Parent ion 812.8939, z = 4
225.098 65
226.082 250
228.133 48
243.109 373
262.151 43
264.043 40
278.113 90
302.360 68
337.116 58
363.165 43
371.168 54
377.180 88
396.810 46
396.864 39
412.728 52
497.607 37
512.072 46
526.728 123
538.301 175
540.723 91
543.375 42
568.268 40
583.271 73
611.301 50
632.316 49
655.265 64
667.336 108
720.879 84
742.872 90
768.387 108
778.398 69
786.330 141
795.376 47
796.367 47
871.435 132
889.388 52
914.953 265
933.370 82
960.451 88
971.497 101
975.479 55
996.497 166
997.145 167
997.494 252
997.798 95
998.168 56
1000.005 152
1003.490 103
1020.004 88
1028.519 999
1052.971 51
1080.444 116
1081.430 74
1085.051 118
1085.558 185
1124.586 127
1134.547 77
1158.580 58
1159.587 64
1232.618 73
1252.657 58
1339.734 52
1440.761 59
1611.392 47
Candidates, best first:
- NQQDDGKM[Oxidation]FIGGLSWDTSKKDLTEYLSR, probability 99%
Precursor mass error: +0.3 ppm
Matched intensity: 63%
Protein match: Heterogeneous nuclear ribonucleoprotein D-like (HNRNPDL, O14979)
Organism: Homo sapiens
Measured neutral mass: 3247.546 Da
Stretches of unproven order: N1-Q2, D4-K7, S18-K19, D21-L22, Y25-L26, S27-R28
Annotation:
225.098 65 b2-H2O
226.082 250 b2-NH3
228.133 48 internal IGG
243.109 373 b2
262.151 43 y2
264.043 40 unassigned
278.113 90 unassigned
302.360 68 unassigned
337.116 58 unassigned
363.165 43 unassigned
371.168 54 b3
377.180 88 unassigned
396.810 46 unassigned
396.864 39 unassigned
412.728 52 unassigned
497.607 37 unassigned
512.072 46 unassigned
526.728 123 unassigned
538.301 175 y4
540.723 91 b9++
543.375 42 unassigned
568.268 40 unassigned
583.271 73 unassigned
611.301 50 unassigned
632.316 49 unassigned
655.265 64 unassigned
667.336 108 y5
720.879 84 y12++
742.872 90 unassigned
768.387 108 y6
778.398 69 y13++
786.330 141 b7
795.376 47 unassigned
796.367 47 unassigned
871.435 132 y14++
889.388 52 unassigned
914.953 265 y15++
933.370 82 b8
960.451 88 unassigned
971.497 101 y16++
975.479 55 unassigned
996.497 166 y8
997.145 167 unassigned
997.494 252 unassigned
997.798 95 unassigned
998.168 56 unassigned
1000.005 152 y17++
1003.490 103 unassigned
1020.004 88 y18-NH3++
1028.519 999 y18++
1052.971 51 unassigned
1080.444 116 b9
1081.430 74 unassigned
1085.051 118 y19++
1085.558 185 y19++ isotope
1124.586 127 y9
1134.547 77 unassigned
1158.580 58 y20++
1159.587 64 unassigned
1232.618 73 unassigned
1252.657 58 unassigned
1339.734 52 y11
1440.761 59 y12
1611.392 47 unassigned

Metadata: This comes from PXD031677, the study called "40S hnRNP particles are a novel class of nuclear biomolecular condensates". The sample was sourced from Homo sapiens. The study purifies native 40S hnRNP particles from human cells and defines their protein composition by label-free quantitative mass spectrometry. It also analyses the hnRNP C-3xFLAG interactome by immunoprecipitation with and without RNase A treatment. The proteins were cleaved with trypsin.